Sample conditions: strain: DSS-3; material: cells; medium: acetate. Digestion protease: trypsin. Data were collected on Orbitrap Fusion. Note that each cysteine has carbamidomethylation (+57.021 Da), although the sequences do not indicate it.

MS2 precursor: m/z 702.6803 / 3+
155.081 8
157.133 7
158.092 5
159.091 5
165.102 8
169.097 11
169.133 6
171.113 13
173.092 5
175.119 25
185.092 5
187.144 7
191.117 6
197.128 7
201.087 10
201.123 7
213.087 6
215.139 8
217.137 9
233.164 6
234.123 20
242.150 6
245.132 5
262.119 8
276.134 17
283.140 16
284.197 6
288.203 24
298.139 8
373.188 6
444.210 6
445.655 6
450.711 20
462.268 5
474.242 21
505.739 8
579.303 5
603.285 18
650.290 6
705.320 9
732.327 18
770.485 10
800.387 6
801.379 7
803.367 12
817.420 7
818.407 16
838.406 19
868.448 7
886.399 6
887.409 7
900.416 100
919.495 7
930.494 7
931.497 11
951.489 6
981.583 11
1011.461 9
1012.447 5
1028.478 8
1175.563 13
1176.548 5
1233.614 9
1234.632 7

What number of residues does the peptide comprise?
21 amino acid residues.

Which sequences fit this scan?
NFDGTAVLIFQPAEEGGAGGR (firm)

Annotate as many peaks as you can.
- int(TA-H2O), 155.081
- y1-NH3, 158.092
- int(PA), 169.097
- int(AV), 171.113
- int(TA), 173.092
- y1, 175.119
- int(AE), 201.087
- a2, 234.123
- b2, 262.119
- int(FQ), 276.134
- int(AVL), 284.197
- int(PAE), 298.139
- int(FQP), 373.188
- y10++, 450.711
- y6, 474.242
- y11-H2O++, 505.739
- y7, 603.285
- b7, 705.320
- y8, 732.327
- b8-H2O, 800.387
- b8-NH3, 801.379
- y9, 803.367
- b8, 818.407
- y10, 900.416
- b9, 931.497
- y11, 1028.478

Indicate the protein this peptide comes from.
Amidohydrolase family protein (SPO2811, Q5LPN7, Ruegeria pomeroyi), residues 125 to 145.

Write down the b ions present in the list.
b2, b7, b8 and b9.